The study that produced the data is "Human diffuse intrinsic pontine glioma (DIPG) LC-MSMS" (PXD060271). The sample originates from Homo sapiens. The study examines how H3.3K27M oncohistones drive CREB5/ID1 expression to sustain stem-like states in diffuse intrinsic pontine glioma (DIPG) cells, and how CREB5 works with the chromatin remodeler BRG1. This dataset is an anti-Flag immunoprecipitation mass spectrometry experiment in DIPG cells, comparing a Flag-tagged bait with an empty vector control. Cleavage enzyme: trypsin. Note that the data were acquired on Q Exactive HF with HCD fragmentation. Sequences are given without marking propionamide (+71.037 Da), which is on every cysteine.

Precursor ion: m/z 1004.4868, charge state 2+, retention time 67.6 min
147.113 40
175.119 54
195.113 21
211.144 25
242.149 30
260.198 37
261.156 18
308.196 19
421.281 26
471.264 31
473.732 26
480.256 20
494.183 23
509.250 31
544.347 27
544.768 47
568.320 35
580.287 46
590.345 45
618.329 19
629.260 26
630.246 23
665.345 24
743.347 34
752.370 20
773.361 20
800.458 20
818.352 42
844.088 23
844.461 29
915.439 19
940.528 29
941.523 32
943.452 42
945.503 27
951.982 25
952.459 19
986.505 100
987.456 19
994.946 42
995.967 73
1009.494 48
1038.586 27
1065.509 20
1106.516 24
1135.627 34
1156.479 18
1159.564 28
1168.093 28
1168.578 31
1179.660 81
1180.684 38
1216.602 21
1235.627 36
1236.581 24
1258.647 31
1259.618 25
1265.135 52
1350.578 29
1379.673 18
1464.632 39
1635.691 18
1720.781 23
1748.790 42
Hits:
1. IQEEEAEGISSM(ox)LSLNNK, 90%
Formula: C82H138N22O34S
Precursor error: +6.2 ppm
Bonds covered: 5 of 17
Source protein: Inositol 1,4,5-trisphosphate-gated calcium channel ITPR3 (ITPR3, Q14573)
Taxon: Homo sapiens
Order taken from the database: I1-Q2, A6-I9, S10-N16
Fragment assignments: {"y1 +K": 147.113, "y2 +N": 261.156, "y9": 1009.494, "y13": 1379.673, "b2 +IQ": 242.149, "y9-CH4SO": 945.503, "y16-H2O": 1748.790, "parent-NH3(2+)": 995.967}